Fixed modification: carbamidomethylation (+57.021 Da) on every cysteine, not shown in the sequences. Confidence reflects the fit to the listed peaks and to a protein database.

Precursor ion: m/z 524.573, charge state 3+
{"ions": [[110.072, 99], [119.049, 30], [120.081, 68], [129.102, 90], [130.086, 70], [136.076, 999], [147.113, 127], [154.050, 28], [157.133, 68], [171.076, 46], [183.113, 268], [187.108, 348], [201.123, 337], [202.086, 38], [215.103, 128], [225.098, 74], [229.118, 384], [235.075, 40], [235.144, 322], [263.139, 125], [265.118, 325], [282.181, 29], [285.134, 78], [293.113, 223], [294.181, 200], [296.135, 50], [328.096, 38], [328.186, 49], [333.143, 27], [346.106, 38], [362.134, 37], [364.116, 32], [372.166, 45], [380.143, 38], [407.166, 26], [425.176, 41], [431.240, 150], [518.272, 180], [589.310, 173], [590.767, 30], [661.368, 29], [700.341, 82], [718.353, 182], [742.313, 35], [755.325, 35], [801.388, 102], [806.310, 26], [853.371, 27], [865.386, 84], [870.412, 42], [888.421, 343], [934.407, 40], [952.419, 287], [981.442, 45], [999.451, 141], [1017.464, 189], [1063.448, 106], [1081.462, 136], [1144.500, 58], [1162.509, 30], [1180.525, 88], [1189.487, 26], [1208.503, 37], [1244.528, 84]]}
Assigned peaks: 147.113 y1; 294.181 y2; 431.240 y3; 518.272 y4; 589.310 y5; 718.353 y6; 865.386 y7; 952.419 y8; 1081.462 y9; 1244.528 y10; 229.118 b2; 328.186 b3; 129.102 y1-H2O; 130.086 y1-NH3; 700.341 y6-H2O; 801.388 y7-CH4SO; 888.421 y8-CH4SO; 934.407 y8-H2O; 1017.464 y9-CH4SO; 1063.448 y9-H2O; 1180.525 y10-CH4SO; 201.123 a2; 187.108 internal DV-CO; 215.103 internal DV; 225.098 internal SH; 235.075 internal SM[Oxidation]; 235.144 internal VY-CO; 263.139 internal VY; 265.118 internal YE-CO; 285.134 internal HF; 293.113 internal YE; 296.135 internal ASH; 346.106 internal ESM[Oxidation]-H2O; 362.134 internal YES-H2O; 364.116 internal ESM[Oxidation]; 372.166 internal SHF; 380.143 internal YES; 425.176 internal EASH; 110.072 immonium H; 120.081 immonium F; 136.076 immonium Y
Call: LDVYESM[Oxidation]EASHFK, probability 0.99
Molecular formula: C69H102N16O24S
Bond coverage: 11 of 12
Observed mass: 1570.697 Da

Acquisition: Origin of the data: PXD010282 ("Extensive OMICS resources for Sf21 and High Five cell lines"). Organisms in this study: Spodoptera frugiperda and Trichoplusia ni. Recorded for this sample: strain: Sf21; material: cells; extract: tryptic peptides, high pH reversed-phase prefractionated; method: MaxQuant Andromeda peak list, HCD FTMS. enzyme=trypsin. Fragments with a clear isotope pattern were recalculated as singly charged ions.